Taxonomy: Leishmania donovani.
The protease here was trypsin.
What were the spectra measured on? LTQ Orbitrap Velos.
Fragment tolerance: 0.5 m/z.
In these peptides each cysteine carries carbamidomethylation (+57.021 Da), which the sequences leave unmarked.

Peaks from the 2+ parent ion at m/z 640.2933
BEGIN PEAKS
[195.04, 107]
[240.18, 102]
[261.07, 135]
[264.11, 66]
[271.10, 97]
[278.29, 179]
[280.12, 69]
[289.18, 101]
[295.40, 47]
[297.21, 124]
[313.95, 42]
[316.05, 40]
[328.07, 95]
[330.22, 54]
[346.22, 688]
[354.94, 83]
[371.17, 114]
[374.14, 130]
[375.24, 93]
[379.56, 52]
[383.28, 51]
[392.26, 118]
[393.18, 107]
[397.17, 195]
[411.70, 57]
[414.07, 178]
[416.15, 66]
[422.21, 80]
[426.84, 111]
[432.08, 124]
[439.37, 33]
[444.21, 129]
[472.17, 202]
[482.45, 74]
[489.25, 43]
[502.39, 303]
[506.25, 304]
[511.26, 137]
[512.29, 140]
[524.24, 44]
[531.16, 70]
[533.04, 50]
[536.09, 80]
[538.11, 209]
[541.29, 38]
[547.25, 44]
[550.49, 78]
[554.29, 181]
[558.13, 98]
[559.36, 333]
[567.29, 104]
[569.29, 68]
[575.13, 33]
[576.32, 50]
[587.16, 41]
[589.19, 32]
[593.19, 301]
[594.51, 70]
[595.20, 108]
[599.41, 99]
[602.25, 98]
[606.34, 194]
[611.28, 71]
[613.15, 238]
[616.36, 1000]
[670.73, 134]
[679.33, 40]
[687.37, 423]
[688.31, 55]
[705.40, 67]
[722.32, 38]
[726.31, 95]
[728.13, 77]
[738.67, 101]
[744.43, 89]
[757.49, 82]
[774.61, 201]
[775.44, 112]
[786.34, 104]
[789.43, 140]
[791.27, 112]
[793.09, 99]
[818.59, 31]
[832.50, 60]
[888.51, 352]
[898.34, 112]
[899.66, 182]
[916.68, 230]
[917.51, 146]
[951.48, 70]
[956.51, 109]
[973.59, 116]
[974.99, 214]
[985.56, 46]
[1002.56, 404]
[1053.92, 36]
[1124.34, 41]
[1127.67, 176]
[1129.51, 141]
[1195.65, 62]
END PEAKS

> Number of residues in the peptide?
14 residues in total.

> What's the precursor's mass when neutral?
1278.572 Da, found by subtracting 1.00728 from the m/z and multiplying the difference by 2.

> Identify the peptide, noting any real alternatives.
  YNNNSAGGGVGGGR (very high)

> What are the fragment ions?
261.07 = b2-NH3+, 278.29 = b2+, 289.18 = y3+, 346.22 = y4+, 374.14 = b3-H2O+, 392.26 = b3+, 489.25 = b4-NH3+, 502.39 = y6+, 506.25 = b4+, 541.29 = y7-H2O+, 559.36 = y7+, 576.32 = b5-NH3+, 593.19 = b5+, 616.36 = y8+, 687.37 = y9+, 688.31 = y9+ 13C, 888.51 = y11+, 985.56 = y12-NH3+, 1002.56 = y12+